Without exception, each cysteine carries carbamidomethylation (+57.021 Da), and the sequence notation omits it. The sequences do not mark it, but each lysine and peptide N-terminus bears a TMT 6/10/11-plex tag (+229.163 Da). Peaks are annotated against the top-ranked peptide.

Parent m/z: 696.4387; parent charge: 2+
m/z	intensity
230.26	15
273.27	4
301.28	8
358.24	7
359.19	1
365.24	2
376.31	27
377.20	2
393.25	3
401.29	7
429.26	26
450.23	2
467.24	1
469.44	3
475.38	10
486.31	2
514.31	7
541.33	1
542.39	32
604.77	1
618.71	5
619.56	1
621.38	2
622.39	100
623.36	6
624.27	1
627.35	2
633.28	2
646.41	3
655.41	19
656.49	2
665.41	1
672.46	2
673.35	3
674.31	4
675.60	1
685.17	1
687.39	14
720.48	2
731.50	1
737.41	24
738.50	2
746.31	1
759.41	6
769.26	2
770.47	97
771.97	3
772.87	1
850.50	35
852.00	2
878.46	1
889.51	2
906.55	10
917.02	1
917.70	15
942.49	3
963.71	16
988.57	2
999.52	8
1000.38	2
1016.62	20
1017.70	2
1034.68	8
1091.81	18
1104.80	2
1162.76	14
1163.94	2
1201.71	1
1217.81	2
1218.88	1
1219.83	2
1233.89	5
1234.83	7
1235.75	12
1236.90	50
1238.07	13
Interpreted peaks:
273.27 a1
301.28 b1
358.24 b2
359.19 b2 iso1
376.31 y1
377.20 y1 iso1
401.29 a3
429.26 b3
475.38 y2
514.31 a4
542.39 b4
622.39 y3
623.36 y3 iso1
655.41 b5
656.49 b5 iso1
687.39 p-H2O^2+
737.41 y4
738.50 y4 iso1
770.47 b6
850.50 y5
889.51 a7
917.70 b7
963.71 y6
1016.62 b8
1034.68 y7
1091.81 y8
Plausible peptides:
1. AGAILDFVK (prob. 99%)
Modifications: only the fixed ones | Theoretical neutral mass: 1390.8590 Da | Mass error: +2.8 ppm | Intensity explained: 70% | Bond coverage: 8 of 8 | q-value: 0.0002 | Source protein: 26S proteasome non-ATPase regulatory subunit 6 (PAPYR_412, A0ABQ8UVM7) | Measured neutral mass: 1390.863 Da | Residues whose order the peaks leave open: none

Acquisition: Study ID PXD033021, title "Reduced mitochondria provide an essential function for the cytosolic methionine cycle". Sample origin: Paratrimastix pyriformis. The sample: material: cells; tmt channels: differential centrifugation subcellular fractions (LOPIT). Digestion of the proteins employed trypsin. Acquisition details: instrument Orbitrap Fusion, fragmentation CID. Fragment masses are of low resolution, good to about 0.5 m/z.